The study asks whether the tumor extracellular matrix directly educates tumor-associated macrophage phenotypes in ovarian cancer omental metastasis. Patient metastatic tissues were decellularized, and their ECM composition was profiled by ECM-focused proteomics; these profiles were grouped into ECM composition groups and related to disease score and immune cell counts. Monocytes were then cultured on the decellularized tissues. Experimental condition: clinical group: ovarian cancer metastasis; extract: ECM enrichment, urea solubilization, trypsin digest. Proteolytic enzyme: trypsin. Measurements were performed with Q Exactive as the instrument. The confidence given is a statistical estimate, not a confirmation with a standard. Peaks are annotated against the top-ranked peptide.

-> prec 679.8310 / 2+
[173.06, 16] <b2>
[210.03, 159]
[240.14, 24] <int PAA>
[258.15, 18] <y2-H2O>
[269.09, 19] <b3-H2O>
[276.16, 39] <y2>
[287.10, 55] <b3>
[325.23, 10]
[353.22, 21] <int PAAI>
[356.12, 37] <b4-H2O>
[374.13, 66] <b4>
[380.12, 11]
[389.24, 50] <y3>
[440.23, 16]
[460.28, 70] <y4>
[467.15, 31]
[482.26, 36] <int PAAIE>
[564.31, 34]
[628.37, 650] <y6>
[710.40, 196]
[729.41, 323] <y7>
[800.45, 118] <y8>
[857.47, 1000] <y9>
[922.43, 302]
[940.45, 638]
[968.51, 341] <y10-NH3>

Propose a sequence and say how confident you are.
- DGNSQGATPAAIEK, probability 0.99

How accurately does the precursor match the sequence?
A theoretical m/z of 679.8310 puts the error at +0.1 ppm.